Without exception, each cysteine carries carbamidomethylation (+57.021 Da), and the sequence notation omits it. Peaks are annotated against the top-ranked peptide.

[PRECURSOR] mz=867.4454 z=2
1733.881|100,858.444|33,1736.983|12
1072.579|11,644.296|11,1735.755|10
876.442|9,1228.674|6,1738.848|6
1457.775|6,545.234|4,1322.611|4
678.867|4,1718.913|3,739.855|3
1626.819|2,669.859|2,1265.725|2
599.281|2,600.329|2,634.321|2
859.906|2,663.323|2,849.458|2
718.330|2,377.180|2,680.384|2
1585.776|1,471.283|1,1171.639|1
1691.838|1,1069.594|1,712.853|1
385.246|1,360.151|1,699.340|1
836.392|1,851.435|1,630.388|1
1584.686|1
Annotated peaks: {"y7": 858.444, "y8 +K[hydroxyisobutyryl]": 1072.579, "y9 +V": 1171.639, "y10 +G": 1228.674, "y11++ +Q": 678.867, "y12 +T": 1457.775, "b7": 876.442, "y11-H2O++": 669.859, "b3-H2O": 360.151, "b5-H2O": 545.234, "b6-H2O": 644.296, "parent": 1733.881, "int FTQ": 377.180}
Peptide candidates: {"EFTQGVK[hydroxyisobutyryl]PDWTIAR": "40%"}

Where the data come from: Organism: Mus musculus. Experimental condition: material: kidney. The proteins were cleaved with trypsin. Acquired on timsTOF Pro. Peaks come from MaxQuant's processed lists, in which most multiply charged fragments are given as 1+.